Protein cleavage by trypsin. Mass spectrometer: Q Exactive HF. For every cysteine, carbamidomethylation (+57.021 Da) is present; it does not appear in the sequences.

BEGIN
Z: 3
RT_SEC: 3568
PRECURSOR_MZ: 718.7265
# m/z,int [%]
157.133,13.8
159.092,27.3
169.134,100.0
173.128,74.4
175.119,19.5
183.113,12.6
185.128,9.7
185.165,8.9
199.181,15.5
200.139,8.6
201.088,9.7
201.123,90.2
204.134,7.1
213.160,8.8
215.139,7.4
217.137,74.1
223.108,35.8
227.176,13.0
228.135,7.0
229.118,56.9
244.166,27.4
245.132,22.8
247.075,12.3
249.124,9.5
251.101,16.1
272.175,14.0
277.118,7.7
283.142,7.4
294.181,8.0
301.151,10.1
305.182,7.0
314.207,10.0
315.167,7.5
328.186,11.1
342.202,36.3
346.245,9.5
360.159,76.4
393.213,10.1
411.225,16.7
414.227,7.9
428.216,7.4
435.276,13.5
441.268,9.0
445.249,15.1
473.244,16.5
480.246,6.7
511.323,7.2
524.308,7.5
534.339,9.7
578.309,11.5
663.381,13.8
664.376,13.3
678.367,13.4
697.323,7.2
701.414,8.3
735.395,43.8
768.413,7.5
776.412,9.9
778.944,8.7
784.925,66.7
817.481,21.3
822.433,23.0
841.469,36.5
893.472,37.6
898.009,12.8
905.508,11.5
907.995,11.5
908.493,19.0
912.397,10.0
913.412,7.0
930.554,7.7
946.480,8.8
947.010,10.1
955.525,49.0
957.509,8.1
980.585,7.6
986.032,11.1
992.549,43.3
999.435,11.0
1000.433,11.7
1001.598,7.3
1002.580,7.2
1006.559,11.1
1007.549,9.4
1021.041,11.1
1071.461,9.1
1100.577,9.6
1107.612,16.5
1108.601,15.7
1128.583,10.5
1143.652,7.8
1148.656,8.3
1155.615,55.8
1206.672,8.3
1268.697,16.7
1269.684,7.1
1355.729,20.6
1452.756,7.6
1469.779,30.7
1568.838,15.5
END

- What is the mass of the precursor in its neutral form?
  Neutral mass = 3 × (m/z − 1.00728) = 2153.158 Da.

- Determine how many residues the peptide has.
  Number of residues: 18.

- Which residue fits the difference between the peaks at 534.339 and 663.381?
  Gap of 129.042 observed, consistent with residue mass 129.043 for glutamate (E).

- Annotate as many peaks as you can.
  175.12 [y1 +R], 435.28 [y3 +FL], 534.34 [y4 +V], 663.38 [y5 +E], 905.51 [y7 +NK], 992.55 [y8 +S], 1155.62 [y9 +Y], 578.31 [y9++], 1268.70 [y10 +L], 1355.73 [y11 +S], 678.37 [y11++], 1469.78 [y12 +N], 735.40 [y12++], 1568.84 [y13 +V], 784.93 [y13++], 841.47 [y14++ +I], 898.01 [y15++ +L], 955.53 [y16++ +D], 1021.04 [y17++ +M], 245.13 [b2 +LM], 360.16 [b3 +D], 473.24 [b4 +L], 1452.76 [y12-NH3], 776.41 [y13-NH3++], 947.01 [y16-NH3++], 217.14 [a2], 445.25 [a4], 283.14 [internal VNS-H2O], 301.15 [internal VNS], 315.17 [internal NSL], 342.20 [internal DLI], 441.27 [internal DLIV]

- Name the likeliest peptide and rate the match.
  LMDLIVNSLYSNKEVFLR
How sure: very strong

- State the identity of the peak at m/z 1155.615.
  At m/z 1155.615 the ion is y9, which denotes the last 9 residues (YSNKEVFLR), charge 1+.